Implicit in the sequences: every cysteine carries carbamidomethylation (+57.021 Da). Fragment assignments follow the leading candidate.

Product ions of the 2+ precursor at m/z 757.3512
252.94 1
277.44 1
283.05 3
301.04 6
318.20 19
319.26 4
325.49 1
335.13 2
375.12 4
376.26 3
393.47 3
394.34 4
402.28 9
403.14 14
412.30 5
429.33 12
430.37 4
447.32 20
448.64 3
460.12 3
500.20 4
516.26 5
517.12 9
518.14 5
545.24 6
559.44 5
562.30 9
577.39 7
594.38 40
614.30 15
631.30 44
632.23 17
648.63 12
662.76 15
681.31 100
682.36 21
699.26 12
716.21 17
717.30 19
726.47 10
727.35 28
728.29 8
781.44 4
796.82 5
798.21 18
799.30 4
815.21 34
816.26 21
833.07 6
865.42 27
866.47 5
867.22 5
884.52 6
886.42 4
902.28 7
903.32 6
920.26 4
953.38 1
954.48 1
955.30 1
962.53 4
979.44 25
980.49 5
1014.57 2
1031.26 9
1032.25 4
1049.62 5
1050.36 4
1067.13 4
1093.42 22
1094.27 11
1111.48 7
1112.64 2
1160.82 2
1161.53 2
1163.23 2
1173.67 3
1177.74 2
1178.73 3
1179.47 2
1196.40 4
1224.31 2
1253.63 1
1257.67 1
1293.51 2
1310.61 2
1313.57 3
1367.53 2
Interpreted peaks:
318.20 → y3 +NGK
447.32 → y4 +E
594.38 → y5 +F
681.31 → y6 +S
865.42 → y8 +IA
979.44 → y9 +N
1093.42 → y10 +N
1313.57 → y12 +GY
920.26 → b9
1196.40 → b11 +FE
1310.61 → b12 +N
962.53 → y9-NH3
403.14 → b4-H2O
517.12 → b5-H2O
631.30 → b6-H2O
1050.36 → b10-NH3
1179.47 → b11-NH3
1293.51 → b12-NH3
682.36 → y6 isotope
866.47 → y8 isotope
980.49 → y9 isotope
1094.27 → y10 isotope
Candidate sequences: {"EAGYNNIASFENGK": "99%"}
Calculated monoisotopic mass: 1512.6845 Da
Error: +2.2 ppm
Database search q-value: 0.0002
Source protein: Chemotaxis protein CheV (cheV, P37599)
Protein positions: 196-209
Measured neutral mass: 1512.688 Da
Order taken from the database: E1-A2, G3-Y4, I7-A8, G13-K14

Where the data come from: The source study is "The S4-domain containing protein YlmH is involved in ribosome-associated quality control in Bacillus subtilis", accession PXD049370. Taxon: Bacillus subtilis subsp. subtilis str. 168. The sample: strain: 168; material: cells; medium: LB; extract: anti-FLAG affinity pull-down, in-gel tryptic digest. The protease here was trypsin. Instrument | Q Exactive Plus. Expect fragment mass errors of up to 0.5 m/z.